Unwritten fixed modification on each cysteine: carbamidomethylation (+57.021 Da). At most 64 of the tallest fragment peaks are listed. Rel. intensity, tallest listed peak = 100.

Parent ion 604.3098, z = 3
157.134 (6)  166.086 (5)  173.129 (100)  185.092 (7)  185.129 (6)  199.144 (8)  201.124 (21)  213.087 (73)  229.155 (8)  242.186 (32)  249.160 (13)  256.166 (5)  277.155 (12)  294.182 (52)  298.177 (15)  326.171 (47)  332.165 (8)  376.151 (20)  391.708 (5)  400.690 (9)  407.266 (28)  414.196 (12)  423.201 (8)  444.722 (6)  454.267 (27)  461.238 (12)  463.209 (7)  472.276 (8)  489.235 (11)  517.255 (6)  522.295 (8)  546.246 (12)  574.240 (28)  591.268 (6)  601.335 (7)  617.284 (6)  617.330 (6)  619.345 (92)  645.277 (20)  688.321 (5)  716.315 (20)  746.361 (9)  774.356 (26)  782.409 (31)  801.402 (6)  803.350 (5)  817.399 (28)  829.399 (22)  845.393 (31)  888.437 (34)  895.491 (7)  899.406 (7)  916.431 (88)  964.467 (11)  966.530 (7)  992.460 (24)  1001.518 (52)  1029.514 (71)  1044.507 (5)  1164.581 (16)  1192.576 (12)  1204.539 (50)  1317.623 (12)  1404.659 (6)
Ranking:
* SICREQAALYPDIKF (99%)
Mods: only the fixed ones; Calculated mass: 1809.9084 Da; Mass error: -0.4 ppm; Cleavages seen: 11 of 14; Organism: Caenorhabditis elegans; Precursor neutral mass: 1809.908 Da
Ion assignments: 166.086 -> y1, 294.182 -> y2, 407.266 -> y3, 522.295 -> y4, 619.345 -> y5, 782.409 -> y6, 391.708 -> y6++, 895.491 -> y7, 966.530 -> y8, 201.124 -> b2, 517.255 -> b4, 774.356 -> b6, 845.393 -> b7, 423.201 -> b7++, 916.431 -> b8, 1029.514 -> b9, 1192.576 -> b10, 1404.659 -> b12, 277.155 -> y2-NH3, 601.335 -> y5-H2O, 414.196 -> b7-H2O++, 899.406 -> b8-NH3, 173.129 -> a2, 746.361 -> a6, 817.399 -> a7, 888.437 -> a8, 1001.518 -> a9, 1164.581 -> a10, 157.134 -> int(AL-CO), 185.092 -> int(PD-CO), 185.129 -> int(AL), 213.087 -> int(PD), 242.186 -> int(IK), 256.166 -> int(AAL), 326.171 -> int(PDI), 376.151 -> int(YPD), 454.267 -> int(PDIK), 489.235 -> int(LYPD), 574.240 -> int(CREQ)

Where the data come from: Material from Caenorhabditis elegans was analysed. Sample details: strain: syp-4::ha(ie29); gfp::cosa-1(meIs8); genotype: HA-tagged SYP-4, GFP-tagged COSA-1; material: meiotic nuclei from germline; time: young adult (48 hours after L1); medium: peptone-enriched nematode growth medium with E. coli OP50; treatment: bait: anti-HA antibody (SYP-4::HA); extract: anti-HA immunoprecipitation, in-gel digestion. enzyme=chymotrypsin.